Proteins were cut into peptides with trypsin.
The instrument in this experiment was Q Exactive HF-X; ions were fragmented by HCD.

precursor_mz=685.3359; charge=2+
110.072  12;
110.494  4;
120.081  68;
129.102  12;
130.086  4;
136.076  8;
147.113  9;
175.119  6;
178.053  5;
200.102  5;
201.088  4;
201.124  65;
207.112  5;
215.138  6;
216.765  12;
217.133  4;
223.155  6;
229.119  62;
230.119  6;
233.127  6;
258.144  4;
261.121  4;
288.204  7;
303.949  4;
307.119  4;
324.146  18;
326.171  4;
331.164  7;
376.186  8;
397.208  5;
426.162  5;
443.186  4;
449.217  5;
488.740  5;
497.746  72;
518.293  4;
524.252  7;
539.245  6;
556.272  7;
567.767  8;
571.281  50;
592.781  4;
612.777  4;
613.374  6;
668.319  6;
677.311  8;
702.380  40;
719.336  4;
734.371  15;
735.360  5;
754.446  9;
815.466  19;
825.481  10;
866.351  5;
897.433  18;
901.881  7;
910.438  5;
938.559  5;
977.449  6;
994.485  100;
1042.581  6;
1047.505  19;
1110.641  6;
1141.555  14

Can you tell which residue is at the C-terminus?
Lysine (K).

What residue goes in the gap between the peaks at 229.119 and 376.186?
Difference 147.067, in line with phenylalanine (F) (residue mass 147.068).

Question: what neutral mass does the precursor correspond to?
1368.657 Da, the result of (m/z minus 1.00728) times 2.

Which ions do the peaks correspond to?
y1 = 147.113; y4 = 518.293; y6 = 734.371; y7 = 897.433; y7++ = 449.217; y8 = 994.485; y8++ = 497.746; y9 = 1141.555; y9++ = 571.281; b2 = 229.119; b3 = 376.186; y1-H2O = 129.102; y1-NH3 = 130.086; y2-H2O = 258.144; y8-NH3 = 977.449; y8-H2O++ = 488.740; b9-NH3++ = 539.245; a2 = 201.124; int PY-CO = 233.127; int PY = 261.121; int PYSENK = 719.336; F immonium = 120.081; Y immonium = 136.076

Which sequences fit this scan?
DIFPYSENKEK [secure]

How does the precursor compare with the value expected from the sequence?
Computed m/z 685.3353, giving +0.8 ppm error.

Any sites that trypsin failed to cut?
The number of missed sites is 1: after K9.